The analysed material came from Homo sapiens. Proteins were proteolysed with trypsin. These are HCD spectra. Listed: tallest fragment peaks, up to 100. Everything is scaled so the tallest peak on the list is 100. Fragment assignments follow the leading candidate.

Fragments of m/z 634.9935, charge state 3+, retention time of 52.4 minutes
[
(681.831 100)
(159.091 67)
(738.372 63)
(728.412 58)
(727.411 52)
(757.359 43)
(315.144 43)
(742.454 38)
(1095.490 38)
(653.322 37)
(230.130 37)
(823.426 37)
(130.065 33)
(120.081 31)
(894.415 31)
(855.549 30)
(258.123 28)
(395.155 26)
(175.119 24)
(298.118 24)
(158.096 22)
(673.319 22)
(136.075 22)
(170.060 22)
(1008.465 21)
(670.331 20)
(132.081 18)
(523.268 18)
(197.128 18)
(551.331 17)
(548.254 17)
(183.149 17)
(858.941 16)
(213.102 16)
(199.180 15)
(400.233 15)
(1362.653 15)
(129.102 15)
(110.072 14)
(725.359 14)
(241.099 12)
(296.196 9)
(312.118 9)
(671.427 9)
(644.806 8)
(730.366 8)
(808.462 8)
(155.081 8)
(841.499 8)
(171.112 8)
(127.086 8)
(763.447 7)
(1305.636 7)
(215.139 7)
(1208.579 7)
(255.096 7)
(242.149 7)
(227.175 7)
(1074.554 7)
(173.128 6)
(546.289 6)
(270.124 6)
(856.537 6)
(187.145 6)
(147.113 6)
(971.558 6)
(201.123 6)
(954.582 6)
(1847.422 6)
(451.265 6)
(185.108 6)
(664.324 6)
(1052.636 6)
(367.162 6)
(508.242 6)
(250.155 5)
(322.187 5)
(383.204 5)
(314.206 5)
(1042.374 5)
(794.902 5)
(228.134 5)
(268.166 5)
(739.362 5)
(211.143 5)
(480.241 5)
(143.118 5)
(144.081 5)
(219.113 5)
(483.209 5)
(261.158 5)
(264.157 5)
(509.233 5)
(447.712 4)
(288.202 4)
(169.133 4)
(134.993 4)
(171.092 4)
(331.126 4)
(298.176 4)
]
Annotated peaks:
| m/z | ion |
|---|---|
| 175.12 | y1+ +R |
| 322.19 | y2+ +F |
| 523.27 | y5+ +GGS |
| 670.33 | y6+ +F |
| 757.36 | y7+ +S |
| 894.42 | y8+ +H |
| 447.71 | y8++ |
| 1008.47 | y9+ +N |
| 1095.49 | y10+ +S |
| 548.25 | y10++ |
| 1208.58 | y11+ +I |
| 1305.64 | y12+ +P |
| 653.32 | y12++ |
| 1362.65 | y13+ +G |
| 681.83 | y13++ |
| 738.37 | y14++ +L |
| 794.90 | y15++ +L |
| 823.43 | y16++ +G |
| 858.94 | y17++ +A |
| 258.12 | b2+ +WA |
| 315.14 | b3+ +G |
| 808.46 | b8+ |
| 739.36 | y7-H2O+ |
| 644.81 | y12-NH3++ |
| 673.32 | y13-NH3++ |
| 230.13 | a2+ |
| 127.09 | GP-CO internal |
| 143.12 | GL-CO internal |
| 155.08 | GP internal |
| 171.11 | GL internal |
| 173.13 | IS-CO internal |
| 183.15 | PI-CO internal |
| 199.18 | LL-CO internal |
| 201.12 | IS internal |
| 211.14 | PI internal |
| 227.18 | LL internal |
| 242.15 | AGL internal |
| 268.17 | LGP internal |
| 298.18 | PIS internal |
| 110.07 | immonium H |
| 120.08 | immonium F |
| 159.09 | immonium W |
Candidate sequences:
- WAGLLGPISNHSFGGSFR 99%
Modifications: none | Elemental formula: C88H127N25O23 | Calculated mass: 1901.9537 Da | Precursor mass error: +2.6 ppm | Bonds covered: 15 of 17 | Source protein: Breast cancer type 2 susceptibility protein (BRCA2, P51587) | Precursor neutral mass: 1901.959 Da | Order not fixed by the main ion series: G14-S16